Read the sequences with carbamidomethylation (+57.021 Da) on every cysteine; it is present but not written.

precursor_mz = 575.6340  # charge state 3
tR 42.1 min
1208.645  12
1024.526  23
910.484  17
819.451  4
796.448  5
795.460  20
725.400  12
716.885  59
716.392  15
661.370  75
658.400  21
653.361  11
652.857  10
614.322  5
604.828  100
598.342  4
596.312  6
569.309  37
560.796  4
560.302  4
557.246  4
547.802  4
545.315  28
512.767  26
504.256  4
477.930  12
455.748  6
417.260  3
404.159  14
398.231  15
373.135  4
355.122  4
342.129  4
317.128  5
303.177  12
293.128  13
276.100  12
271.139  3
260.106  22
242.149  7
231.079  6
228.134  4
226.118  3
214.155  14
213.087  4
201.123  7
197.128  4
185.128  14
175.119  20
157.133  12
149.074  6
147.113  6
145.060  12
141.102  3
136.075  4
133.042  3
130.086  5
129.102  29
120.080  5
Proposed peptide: SGMQIALNDHLK(+114.04)QR (99%)
Modifications: a diglycine remnant of ubiquitin on K12
Formula: C71H121N25O23S
Intensity explained: 81%
Backbone bonds with an ion: 12 of 13
Precursor neutral mass: 1723.880 Da
Order not fixed by the main ion series: S1-G2
Peak annotations:
145.060,b2
157.133,int IA-CO
175.119,y1
185.128,int IA
214.155,int QI-CO
228.134,int LN
242.149,int QI
260.106,int MQ
276.100,b3
303.177,y2
317.128,int GMQ
398.231,y5++
404.159,b4
455.748,y6++
504.256,y7-NH3++
512.767,y7++
545.315,y3
560.302,y8-H2O++
560.796,y8-NH3++
569.309,y8++
596.312,y9-NH3++
604.828,y9++
652.857,y10-NH3++
653.361,y10-NH3++ 13C
658.400,y4
661.370,y10++
716.392,y11-H2O++
716.885,y11-NH3++
725.400,y11++
795.460,y5
910.484,y6
1024.526,y7
1208.645,y9

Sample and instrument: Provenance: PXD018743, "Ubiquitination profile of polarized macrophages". The sample comes from Mus musculus. Recorded for this sample: material: macrophages; treatment: lipopolysaccharide; extract: K-ε-GG ubiquitin remnant peptide enrichment. Proteolytic enzyme: trypsin. Instrument used: Q Exactive. Fragmentation used: HCD.